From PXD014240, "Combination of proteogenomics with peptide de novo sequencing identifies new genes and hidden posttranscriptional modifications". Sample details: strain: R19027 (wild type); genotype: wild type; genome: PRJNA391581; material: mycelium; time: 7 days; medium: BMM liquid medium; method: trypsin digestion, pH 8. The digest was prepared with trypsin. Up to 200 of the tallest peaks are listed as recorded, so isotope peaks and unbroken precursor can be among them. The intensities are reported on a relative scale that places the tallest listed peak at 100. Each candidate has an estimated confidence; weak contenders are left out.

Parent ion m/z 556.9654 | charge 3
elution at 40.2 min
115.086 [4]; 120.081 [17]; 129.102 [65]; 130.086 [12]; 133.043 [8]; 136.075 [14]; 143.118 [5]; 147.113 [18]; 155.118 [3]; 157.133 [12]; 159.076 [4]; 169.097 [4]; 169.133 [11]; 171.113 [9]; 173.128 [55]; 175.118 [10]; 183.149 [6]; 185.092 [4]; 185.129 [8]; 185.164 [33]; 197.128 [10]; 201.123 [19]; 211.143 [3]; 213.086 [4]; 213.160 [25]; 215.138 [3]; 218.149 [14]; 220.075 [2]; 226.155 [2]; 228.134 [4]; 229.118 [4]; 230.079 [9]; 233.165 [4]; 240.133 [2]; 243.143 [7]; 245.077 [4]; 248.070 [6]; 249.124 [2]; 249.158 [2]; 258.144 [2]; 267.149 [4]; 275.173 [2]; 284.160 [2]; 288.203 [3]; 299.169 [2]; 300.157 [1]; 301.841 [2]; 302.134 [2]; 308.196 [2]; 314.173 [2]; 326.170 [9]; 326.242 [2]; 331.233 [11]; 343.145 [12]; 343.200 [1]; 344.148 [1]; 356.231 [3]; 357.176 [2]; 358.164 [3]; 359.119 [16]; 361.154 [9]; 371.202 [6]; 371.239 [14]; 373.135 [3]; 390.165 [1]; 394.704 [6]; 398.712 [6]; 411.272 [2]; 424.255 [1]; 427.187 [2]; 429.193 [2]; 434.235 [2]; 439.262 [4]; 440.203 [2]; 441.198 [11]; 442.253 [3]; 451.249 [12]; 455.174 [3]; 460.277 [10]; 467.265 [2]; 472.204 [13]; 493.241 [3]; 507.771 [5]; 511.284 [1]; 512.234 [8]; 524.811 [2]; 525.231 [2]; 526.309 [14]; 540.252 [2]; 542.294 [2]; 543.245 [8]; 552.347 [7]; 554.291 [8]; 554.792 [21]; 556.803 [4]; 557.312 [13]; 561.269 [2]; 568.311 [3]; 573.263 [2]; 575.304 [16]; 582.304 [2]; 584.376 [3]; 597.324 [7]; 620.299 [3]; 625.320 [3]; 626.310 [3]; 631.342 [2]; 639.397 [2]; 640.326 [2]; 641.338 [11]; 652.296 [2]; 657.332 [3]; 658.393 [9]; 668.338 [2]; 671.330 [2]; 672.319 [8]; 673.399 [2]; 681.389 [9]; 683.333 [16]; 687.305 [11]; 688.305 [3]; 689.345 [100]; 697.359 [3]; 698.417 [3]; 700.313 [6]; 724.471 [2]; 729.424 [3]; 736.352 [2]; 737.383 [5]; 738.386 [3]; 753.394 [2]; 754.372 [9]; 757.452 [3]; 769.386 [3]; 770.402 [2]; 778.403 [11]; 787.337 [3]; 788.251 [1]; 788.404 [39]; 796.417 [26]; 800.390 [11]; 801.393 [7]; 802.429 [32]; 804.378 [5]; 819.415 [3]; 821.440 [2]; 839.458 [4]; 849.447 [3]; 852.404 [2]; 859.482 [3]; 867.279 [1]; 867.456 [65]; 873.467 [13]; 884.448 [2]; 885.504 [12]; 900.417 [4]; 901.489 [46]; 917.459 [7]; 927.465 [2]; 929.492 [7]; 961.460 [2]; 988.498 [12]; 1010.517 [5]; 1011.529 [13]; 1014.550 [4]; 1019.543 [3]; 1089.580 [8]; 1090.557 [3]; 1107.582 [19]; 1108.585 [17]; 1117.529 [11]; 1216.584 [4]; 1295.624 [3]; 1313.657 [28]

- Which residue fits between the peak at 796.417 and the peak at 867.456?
  The two peaks differ by 71.039; this matches alanine (A), residue mass 71.037.

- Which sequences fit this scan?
  LGGKPVEDAINDELAK (confident)

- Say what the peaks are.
  147.113 is y1+, 218.149 is y2+, 331.233 is y3+, 460.277 is y4+, 575.304 is y5+, 689.345 is y6+, 802.429 is y7+, 873.467 is y8+, 988.498 is y9+, 1117.529 is y10+, 1313.657 is y12+, 657.332 is y12++, 778.403 is y15++, 171.113 is b2+, 228.134 is b3+, 356.231 is b4+, 552.347 is b6+, 681.389 is b7+, 796.417 is b8+, 398.712 is b8++, 867.456 is b9+, 434.235 is b9++, 129.102 is y1-H2O+, 130.086 is y1-NH3+, 201.123 is y2-NH3+, 671.330 is y6-H2O+, 672.319 is y6-NH3+, 769.386 is y15-H2O++, 849.447 is b9-H2O+, 143.118 is a2+, 839.458 is a9+, 243.143 is internal GGK, 299.169 is internal AIN, 300.157 is internal DAI, 314.173 is internal ELA, 326.170 is internal PVE, 359.119 is internal NDE, 441.198 is internal PVED, 472.204 is internal INDE, 512.234 is internal PVEDA, 625.320 is internal PVEDAI
Further peaks fit a co-eluting peptide: VIIFDHTIR (2+, m/z 557.32): 175.118 is y1+, 213.160 is b2+, 288.203 is y2+, 326.242 is b3+, 526.309 is y4+, 641.338 is y5+, 788.404 is y6+, 901.489 is y7+